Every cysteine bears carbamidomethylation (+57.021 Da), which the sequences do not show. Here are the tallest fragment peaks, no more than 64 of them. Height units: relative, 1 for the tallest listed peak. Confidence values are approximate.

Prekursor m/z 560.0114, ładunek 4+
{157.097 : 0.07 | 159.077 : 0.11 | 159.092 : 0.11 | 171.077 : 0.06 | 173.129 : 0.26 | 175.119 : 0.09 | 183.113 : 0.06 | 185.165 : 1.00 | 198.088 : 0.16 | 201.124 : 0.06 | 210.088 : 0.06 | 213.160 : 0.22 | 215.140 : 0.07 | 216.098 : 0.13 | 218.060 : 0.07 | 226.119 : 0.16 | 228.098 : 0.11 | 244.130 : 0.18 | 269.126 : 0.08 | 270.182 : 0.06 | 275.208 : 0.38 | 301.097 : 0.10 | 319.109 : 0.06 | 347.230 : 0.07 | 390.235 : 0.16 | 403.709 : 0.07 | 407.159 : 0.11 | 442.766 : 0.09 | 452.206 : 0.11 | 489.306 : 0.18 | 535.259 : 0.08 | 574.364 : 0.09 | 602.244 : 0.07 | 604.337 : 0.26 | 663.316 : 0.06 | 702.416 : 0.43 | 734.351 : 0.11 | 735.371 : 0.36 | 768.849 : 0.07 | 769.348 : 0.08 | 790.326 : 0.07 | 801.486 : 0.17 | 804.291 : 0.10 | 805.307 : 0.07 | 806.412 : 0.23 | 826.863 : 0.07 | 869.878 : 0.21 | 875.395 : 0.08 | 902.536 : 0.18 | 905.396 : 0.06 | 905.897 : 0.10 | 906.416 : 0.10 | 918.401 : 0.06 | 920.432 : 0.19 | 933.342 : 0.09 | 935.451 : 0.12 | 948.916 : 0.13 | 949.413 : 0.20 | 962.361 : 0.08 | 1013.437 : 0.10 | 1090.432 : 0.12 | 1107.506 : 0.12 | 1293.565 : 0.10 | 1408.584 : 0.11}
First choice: LVGASASDKDGEGDEAMDVDKK (confident)
Monoisotopic mass: 2236.0165 Da | Precursor error: -0.0 ppm | Bonds covered: 16 of 21 | From protein: Replication factor C subunit 2 (FUG_LOCUS257669, A0A2H3G6U9) | Residues: 249-270 | Protein's organism: Gibberella zeae | Measured neutral mass: 2236.016 Da
Fragment matches: internal VG = 157.097 | internal AS = 159.077 | a2 = 185.165 | internal GAS-18 = 198.088 | b2 = 213.160 | internal GAS = 216.098 | internal DK = 244.130 | b3 = 270.182 | y2 = 275.208 | y3 = 390.235 | y7^2 = 403.709 | y4 = 489.306 | y5 = 604.337 | y6 = 735.371 | y14^2 = 768.849 | y14^2 13C = 769.348 | y7 = 806.412 | y16^2 = 869.878 | y17^2 = 905.396 | y17^2 13C = 905.897 | y8 = 935.451 | y18^2 = 948.916 | y18^2 13C = 949.413 | y10 = 1107.506 | y12 = 1293.565 | y13 = 1408.584

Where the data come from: Sample: Fusarium graminearum. Conditions of this sample: extract: stress granule-enriched fraction. Proteins were digested with trypsin. MS/MS acquired on Q Exactive.